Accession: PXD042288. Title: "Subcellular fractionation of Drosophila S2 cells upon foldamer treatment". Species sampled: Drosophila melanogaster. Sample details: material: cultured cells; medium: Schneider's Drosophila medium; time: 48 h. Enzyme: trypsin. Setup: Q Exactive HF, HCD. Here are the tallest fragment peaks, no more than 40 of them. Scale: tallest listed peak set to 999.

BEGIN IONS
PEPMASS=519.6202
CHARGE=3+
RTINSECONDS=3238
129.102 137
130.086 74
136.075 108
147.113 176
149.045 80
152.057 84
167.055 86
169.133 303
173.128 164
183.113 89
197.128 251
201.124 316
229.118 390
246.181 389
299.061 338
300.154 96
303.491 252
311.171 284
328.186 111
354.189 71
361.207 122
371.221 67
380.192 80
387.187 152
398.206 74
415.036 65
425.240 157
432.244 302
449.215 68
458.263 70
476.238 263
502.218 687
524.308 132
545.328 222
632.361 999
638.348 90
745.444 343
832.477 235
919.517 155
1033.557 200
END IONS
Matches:
1. LDVPVNSSLSLADVK - strong
Theoretical neutral mass: 1555.8457 Da
Precursor mass error: -4.5 ppm
Bonds covered: 13 of 14
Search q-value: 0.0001
Neutral mass: 1555.839 Da
Stretches of unproven order: L1-D2
Assignments: y1 147.113, y2 246.181, y3 361.207, y4 432.244, y5 545.328, y6 632.361, y7 745.444, y8 832.477, y10 1033.557, b2 229.118, b3 328.186, b4 425.240, b5 524.308, b6 638.348, y1-H2O 129.102, y1-NH3 130.086, a2 201.124, int(VP-CO) 169.133, int(VP) 197.128, int(LAD) 300.154, int(PVN) 311.171, int(SLAD) 387.187, int(PVNS) 398.206